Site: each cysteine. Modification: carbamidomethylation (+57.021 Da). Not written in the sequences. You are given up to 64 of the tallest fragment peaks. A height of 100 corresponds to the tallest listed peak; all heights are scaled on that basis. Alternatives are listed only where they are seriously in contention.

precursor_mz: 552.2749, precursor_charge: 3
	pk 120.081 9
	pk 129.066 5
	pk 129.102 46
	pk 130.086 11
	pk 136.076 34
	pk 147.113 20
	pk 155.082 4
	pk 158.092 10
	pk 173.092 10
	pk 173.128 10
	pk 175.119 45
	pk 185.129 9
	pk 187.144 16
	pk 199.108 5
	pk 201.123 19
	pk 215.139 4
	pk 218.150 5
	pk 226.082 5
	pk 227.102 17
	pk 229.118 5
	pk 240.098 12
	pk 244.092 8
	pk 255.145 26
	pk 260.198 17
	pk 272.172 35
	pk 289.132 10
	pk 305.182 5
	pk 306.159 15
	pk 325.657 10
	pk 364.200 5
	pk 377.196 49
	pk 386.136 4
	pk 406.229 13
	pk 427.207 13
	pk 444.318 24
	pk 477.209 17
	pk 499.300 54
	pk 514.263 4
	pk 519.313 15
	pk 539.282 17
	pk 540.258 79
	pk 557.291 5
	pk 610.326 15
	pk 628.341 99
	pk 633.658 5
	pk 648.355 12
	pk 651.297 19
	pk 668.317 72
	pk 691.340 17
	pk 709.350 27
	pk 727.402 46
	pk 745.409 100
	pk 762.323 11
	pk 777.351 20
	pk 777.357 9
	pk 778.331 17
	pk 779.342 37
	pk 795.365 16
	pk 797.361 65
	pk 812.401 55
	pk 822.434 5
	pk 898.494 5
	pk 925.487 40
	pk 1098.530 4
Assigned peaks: 175.119 is y(1) +R, 306.159 is y(2) +M, 377.196 is y(3) +A, 540.258 is y(4) +Y, 668.317 is y(5) +Q, 797.361 is y(6) +E, 1098.530 is y(9) +STI, 557.291 is b(5), 158.092 is y(1)-NH3, 289.132 is y(2)-NH3, 651.297 is y(5)-NH3, 779.342 is y(6)-H2O, 539.282 is b(5)-H2O, 173.092 is a(2), 136.076 is immonium Y
Candidate: EADKISTIEQYAMR
Posterior probability: 0.99
Mods: none; Molecular formula: C70H115N19O25S; Theoretical neutral mass: 1653.8032 Da; Precursor mass error: -0.2 ppm; Backbone bonds with an ion: 7 of 13; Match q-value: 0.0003; Organism: Nematostella vectensis; Precursor neutral mass: 1653.803 Da

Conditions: The sample was sourced from Nematostella vectensis. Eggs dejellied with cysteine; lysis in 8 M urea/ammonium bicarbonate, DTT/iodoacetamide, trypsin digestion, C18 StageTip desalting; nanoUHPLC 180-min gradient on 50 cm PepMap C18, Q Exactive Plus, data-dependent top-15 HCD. The enzyme used for digestion was trypsin. Fragments with a clear isotope pattern were recalculated as singly charged ions.